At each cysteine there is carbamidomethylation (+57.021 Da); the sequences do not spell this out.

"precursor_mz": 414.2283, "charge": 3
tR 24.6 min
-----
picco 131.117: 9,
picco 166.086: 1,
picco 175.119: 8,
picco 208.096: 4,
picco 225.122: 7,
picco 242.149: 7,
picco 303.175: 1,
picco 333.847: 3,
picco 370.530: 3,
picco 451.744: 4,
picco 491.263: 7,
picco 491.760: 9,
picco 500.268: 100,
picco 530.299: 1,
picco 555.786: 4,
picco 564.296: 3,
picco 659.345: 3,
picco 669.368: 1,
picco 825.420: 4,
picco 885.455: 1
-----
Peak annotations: y1 +R (175.119); y2 +Q (303.175); y4 +QV (530.299); y5 +E (659.345); y7²⁺ +SR (451.744); y8²⁺ +P (500.268); y8³⁺ (333.847); y9²⁺ +Q (564.296); b2 +IQ (242.149); y7-NH3 (885.455); y8-H2O²⁺ (491.263); y8-NH3²⁺ (491.760); y9-NH3²⁺ (555.786); b2-NH3 (225.122)
Proposed sequence: IQPSREQVQR
Reliability: confident
Mods: none
Calculated mass: 1239.6684 Da
Intensity explained: 88%
Bonds covered: 7 of 9
Protein match: Phosphoserine phosphatase (PSPH, P78330)
Location: 69-78
Organism: Homo sapiens
Order not shown by the fragments: S4-R5, Q7-V8

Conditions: The sample comes from Homo sapiens. Tandem mass spectra were obtained by HCD.